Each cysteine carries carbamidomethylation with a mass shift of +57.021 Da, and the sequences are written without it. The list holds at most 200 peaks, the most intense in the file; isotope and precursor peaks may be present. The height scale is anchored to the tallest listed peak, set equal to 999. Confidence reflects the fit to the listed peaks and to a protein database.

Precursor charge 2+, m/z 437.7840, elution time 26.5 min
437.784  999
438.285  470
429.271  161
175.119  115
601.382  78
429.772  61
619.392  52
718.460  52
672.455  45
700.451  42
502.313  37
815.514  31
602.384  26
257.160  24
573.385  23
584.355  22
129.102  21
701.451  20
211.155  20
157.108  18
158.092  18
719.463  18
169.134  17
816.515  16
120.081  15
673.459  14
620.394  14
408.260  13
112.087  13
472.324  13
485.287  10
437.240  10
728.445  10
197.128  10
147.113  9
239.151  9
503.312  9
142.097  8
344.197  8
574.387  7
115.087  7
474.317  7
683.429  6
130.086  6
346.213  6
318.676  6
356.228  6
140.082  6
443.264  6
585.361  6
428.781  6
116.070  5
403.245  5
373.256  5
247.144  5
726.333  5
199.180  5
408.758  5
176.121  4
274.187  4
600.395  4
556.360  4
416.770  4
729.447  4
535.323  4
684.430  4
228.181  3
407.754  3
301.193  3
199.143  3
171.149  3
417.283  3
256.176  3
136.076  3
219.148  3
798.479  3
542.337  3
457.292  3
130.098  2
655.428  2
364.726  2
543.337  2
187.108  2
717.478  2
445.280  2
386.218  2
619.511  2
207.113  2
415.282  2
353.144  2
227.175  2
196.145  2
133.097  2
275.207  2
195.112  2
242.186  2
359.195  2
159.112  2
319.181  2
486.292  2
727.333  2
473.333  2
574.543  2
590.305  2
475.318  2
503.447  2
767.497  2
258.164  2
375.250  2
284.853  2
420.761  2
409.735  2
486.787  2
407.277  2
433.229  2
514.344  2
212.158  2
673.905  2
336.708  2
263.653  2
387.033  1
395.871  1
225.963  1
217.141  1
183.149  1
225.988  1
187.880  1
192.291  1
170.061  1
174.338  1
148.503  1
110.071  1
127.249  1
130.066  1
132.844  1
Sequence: RVFVVVR
Match probability: 0.99
Modifications: none; Chemical formula: C41H71N13O8; Theoretical neutral mass: 873.5549 Da; Precursor error: -1.6 ppm; Neutral mass: 873.553 Da; Order not fixed by the main ion series: none
Peak identities: 112.087 [imm(R-17)], 120.081 [imm(F)], 157.108 [y1-18], 158.092 [y1-17], 171.149 [internal VV-28], 175.119 [y1], 176.121 [y1 M+1], 199.143 [internal VV], 219.148 [internal VF-28], 228.181 [a2], 239.151 [b2-17], 247.144 [internal VF], 256.176 [b2], 257.160 [y2-17], 258.164 [y2-17 M+1], 274.187 [y2], 301.193 [b5(2+)], 346.213 [internal VFV], 356.228 [y3-17], 373.256 [y3], 375.250 [a3], 386.218 [b3-17], 403.245 [b3], 428.781 [parent-18(2+)], 429.271 [parent-17(2+)], 429.772 [parent-17(2+) M+1], 437.784 [parent(2+)], 438.285 [parent(2+) M+1], 445.280 [internal VFVV], 472.324 [y4], 474.317 [a4], 475.318 [a4 M+1], 485.287 [b4-17], 486.292 [b4-17 M+1], 502.313 [b4], 503.312 [b4 M+1], 573.385 [a5], 574.387 [a5 M+1], 584.355 [b5-17], 585.361 [b5-17 M+1], 601.382 [b5], 602.384 [b5 M+1], 619.392 [y5], 620.394 [y5 M+1], 672.455 [a6], 673.459 [a6 M+1], 683.429 [b6-17], 684.430 [b6-17 M+1], 700.451 [b6], 701.451 [b6 M+1], 718.460 [y6], 719.463 [y6 M+1]

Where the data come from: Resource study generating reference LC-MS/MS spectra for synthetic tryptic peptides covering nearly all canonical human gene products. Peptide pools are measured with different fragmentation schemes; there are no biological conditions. Experimental condition: run type: standard. The peptide ions were fragmented by HCD. These are synthetic peptides, not a digest.